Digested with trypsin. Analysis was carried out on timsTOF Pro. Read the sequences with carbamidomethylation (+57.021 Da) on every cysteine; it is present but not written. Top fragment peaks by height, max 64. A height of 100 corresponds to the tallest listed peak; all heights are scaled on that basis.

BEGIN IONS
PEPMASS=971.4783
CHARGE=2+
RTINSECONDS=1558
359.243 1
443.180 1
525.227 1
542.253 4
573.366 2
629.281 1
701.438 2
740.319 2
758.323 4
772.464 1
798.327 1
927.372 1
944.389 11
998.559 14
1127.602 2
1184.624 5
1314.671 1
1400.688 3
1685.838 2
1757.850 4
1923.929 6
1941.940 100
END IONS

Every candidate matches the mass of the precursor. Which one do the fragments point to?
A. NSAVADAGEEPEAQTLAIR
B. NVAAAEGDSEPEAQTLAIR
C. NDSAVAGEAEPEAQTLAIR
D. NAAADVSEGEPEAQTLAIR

Best fit: D

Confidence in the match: confident
Peak identities:
y3	359.243
b5	443.180
b6-NH3	525.227
b6	542.253
y5	573.366
b7	629.281
y6	701.438
b8-H2O	740.319
b8	758.323
y7	772.464
b9-NH3	798.327
b10-NH3	927.372
b10	944.389
y9	998.559
y10	1127.602
y11	1184.624
y13	1400.688
y16	1685.838
prec	1941.940